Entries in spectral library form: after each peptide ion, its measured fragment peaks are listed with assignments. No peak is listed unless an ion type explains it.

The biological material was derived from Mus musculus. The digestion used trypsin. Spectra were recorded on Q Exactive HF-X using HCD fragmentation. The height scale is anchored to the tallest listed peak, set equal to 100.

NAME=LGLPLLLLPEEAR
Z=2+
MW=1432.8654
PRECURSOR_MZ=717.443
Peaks
{102.056, 10} "immonium E"
{143.117, 6} "a2"
{171.114, 7} "b2"
{175.119, 10} "y1"
{183.149, 36} "int(LP-CO)"
{211.145, 48} "int(LP)"
{227.176, 7} "int(LL)"
{246.156, 9} "y2"
{268.167, 7} "int(GLP)"
{284.197, 9} "b3"
{324.229, 45} "int(LPL)"
{381.255, 8} "b4"
{437.314, 36} "int(LPLL)"
{466.339, 9} "a5"
{494.334, 22} "b5"
{550.395, 20} "int(PLLLL)"
{575.844, 39} "y10^2"
{579.426, 13} "a6"
{601.296, 100} "y5"
{607.420, 18} "b6"
{714.378, 81} "y6"
{720.503, 9} "b7"
{827.465, 80} "y7"
{940.547, 56} "y8"
{1053.630, 14} "y9"
{1150.688, 35} "y10"
$$$$
Chance of being right: 99%

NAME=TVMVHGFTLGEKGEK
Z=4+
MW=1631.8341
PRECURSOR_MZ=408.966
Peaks
{102.055, 4} "immonium E"
{104.053, 12} "immonium M"
{110.072, 27} "immonium H"
{120.081, 10} "immonium F"
{129.103, 32} "y1-H2O"
{130.087, 10} "y1-NH3"
{143.118, 15} "int(LG-CO)"
{147.113, 14} "y1"
{171.113, 6} "int(LG)"
{173.129, 100} "a2"
{183.113, 7} "b2-H2O"
{187.144, 5} "int(TL-CO)"
{195.088, 7} "int(HG)"
{201.124, 19} "b2"
{203.122, 32} "int(VM-CO)"
{215.140, 6} "int(TL)"
{231.117, 10} "int(VM)"
{237.135, 7} "int(VH)"
{324.175, 5} "y6^2"
{333.178, 11} "y3"
{368.176, 8} "int(MVH)"
{401.544, 32} "y11^3"
{425.194, 6} "int(MVHG)"
{434.566, 9} "y12^3"
{461.273, 10} "y4"
{478.247, 20} "y13^3"
{511.271, 5} "y14^3"
{533.283, 12} "y10^2"
{590.313, 4} "y5"
{592.806, 6} "y11-H2O^2"
{601.813, 35} "y11^2"
{629.331, 4} "y6-H2O"
{647.341, 45} "y6"
{651.348, 8} "y12^2"
{760.421, 8} "y7"
{861.464, 4} "y8"
{1065.557, 8} "y10"
$$$$
Chance of being right: 99%